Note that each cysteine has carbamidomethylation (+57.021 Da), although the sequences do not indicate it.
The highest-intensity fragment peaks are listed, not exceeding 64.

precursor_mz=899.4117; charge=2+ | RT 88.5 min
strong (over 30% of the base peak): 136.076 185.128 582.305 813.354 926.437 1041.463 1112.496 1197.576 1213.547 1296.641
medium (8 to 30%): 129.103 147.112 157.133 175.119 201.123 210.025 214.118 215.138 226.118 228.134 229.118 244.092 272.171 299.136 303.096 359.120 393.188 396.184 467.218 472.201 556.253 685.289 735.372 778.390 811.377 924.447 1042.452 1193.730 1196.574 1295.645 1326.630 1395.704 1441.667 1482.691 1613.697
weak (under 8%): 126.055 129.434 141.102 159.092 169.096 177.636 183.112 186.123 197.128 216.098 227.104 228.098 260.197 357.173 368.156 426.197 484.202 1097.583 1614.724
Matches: {"IAGDDLTADIQEYMSR": "very likely"}
Chemical formula: C75H120N20O29S; Theoretical neutral mass: 1796.8251 Da; Explained intensity: 56%; Bonds covered: 12 of 15; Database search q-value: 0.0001; Measured neutral mass: 1796.809 Da
Matched peaks: 136.076 [imm(Y)]; 157.133 [a2]; 175.119 [y1]; 185.128 [b2]; 197.128 [internal-LT-H2O]; 201.123 [internal-DL-CO]; 215.138 [internal-LT]; 229.118 [internal-DL]; 244.092 [internal-AGD]; 357.173 [b4]; 359.120 [internal-AGDD]; 393.188 [y3]; 472.201 [b5]; 556.253 [y4]; 685.289 [y5]; 813.354 [y6]; 926.437 [y7]; 1041.463 [y8]; 1112.496 [y9]; 1213.547 [y10]; 1326.630 [y11]; 1441.667 [y12]; 1613.697 [y14]

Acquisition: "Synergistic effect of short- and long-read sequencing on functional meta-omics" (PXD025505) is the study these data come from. The sample: organism: human gut metagenome; material: feces; clinical group: healthy; extract: protein fraction from sequential DNA/RNA/protein extraction, in-gel tryptic digest. Peptides were generated by digestion with trypsin. Data acquired on Q Exactive HF.